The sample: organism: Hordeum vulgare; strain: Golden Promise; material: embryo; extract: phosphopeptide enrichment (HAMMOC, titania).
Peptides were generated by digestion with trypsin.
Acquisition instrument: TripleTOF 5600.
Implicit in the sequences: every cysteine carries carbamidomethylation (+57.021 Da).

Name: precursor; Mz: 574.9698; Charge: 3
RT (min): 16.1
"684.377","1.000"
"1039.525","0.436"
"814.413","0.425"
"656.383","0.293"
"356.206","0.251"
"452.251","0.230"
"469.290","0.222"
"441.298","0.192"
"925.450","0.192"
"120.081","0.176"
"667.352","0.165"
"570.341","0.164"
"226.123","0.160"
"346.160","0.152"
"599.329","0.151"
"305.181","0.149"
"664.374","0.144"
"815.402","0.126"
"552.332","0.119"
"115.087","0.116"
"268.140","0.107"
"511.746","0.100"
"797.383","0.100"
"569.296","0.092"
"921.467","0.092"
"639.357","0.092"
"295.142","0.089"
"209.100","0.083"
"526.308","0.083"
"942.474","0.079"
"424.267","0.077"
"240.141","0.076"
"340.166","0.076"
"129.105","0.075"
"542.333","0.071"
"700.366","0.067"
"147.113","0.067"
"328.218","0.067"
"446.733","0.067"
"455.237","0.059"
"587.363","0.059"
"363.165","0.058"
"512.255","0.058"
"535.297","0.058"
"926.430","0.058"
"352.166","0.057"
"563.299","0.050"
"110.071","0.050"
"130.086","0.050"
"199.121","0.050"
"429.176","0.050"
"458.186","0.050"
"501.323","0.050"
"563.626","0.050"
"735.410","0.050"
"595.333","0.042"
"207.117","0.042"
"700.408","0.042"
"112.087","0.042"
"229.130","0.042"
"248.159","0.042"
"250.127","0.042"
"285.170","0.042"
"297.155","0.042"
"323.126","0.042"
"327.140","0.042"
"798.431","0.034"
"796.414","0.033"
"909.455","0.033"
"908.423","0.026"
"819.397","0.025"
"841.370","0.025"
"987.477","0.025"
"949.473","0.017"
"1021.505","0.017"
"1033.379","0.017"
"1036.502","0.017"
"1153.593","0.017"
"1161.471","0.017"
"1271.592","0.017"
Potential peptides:
#1 RQAITNPQNTFFGTK - confident, 99%
PTMs: none
Precursor mass error: +1.5 ppm
Bond coverage: 13 of 14
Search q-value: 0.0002
Observed mass: 1721.888 Da
Order taken from the database: R1-Q2
Assignments:
| m/z | ion |
|---|---|
| 684.38 | b6 |
| 1039.53 | y9 |
| 814.41 | y7 |
| 656.38 | a6 |
| 356.21 | b3 |
| 452.25 | y4 |
| 469.29 | b4 |
| 441.30 | a4 |
| 925.45 | y8-NH3 |
| 120.08 | imm(F) |
| 667.35 | b6-NH3 |
| 570.34 | b5 |
| 599.33 | y5 |
| 305.18 | y3 |
| 552.33 | b5-H2O |
| 268.14 | b2-NH3 |
| 511.75 | y9-NH3^2+ |
| 797.38 | y7-NH3 |
| 569.30 | precursor-NH3^3+ |
| 942.47 | y8 |
| 700.37 | y6 |
| 147.11 | y1 |
| 446.73 | b8-NH3^2+ |
| 363.17 | NTF internal |
| 352.17 | FFG internal |
| 130.09 | y1-NH3 |
| 112.09 | imm(R-NH3) |
| 248.16 | y2 |
| 285.17 | b2 |
| 796.41 | y7-H2O |
| 1021.51 | y9-H2O |